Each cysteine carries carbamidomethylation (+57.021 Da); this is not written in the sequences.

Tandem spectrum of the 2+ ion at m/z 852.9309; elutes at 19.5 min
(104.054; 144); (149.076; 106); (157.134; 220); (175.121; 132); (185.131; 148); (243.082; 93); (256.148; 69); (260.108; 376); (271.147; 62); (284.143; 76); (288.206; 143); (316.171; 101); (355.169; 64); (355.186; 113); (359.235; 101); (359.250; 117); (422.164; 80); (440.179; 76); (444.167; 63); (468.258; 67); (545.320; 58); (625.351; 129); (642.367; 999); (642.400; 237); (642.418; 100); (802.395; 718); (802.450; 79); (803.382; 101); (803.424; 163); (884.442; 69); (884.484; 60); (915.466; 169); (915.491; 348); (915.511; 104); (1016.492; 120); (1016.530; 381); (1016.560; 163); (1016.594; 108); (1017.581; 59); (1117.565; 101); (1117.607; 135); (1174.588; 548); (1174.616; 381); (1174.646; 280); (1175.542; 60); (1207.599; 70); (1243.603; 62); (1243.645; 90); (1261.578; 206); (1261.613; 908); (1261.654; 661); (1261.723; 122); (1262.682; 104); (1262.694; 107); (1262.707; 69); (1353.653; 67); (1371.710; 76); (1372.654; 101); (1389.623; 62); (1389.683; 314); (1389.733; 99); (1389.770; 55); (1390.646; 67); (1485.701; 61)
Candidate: AIMQSGTTLCPWALR (99%)
Formula: C74H121N21O21S2; Cleavages seen: 13 of 14; From protein: Carboxylic ester hydrolase (C7M84_025327, A0A423TYJ0); Protein positions: 243-257; Protein's organism: Penaeus vannamei; Neutral mass: 1703.847 Da
Peak labels:
175.12	y1 +R
288.21	y2 +L
359.24	y3 +A
545.32	y4 +W
642.37	y5 +P
802.40	y6 +C
915.49	y7 +L
1016.53	y8 +T
1117.57	y9 +T
1174.62	y10 +G
1261.65	y11 +S
1389.68	y12 +Q
185.13	b2 +AI
316.17	b3 +M
625.35	y5-NH3
1243.65	y11-H2O
1371.71	y12-H2O
1372.65	y12-NH3
157.13	a2
260.11	internal-MQ
468.26	internal-PWAL
104.05	immonium M

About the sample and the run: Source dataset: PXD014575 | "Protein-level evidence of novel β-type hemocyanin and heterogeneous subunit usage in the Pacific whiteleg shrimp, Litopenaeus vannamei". Species sampled: Penaeus vannamei. Conditions of this sample: material: hemolymph. The protease here was trypsin. The instrument in this experiment was TripleTOF 5600.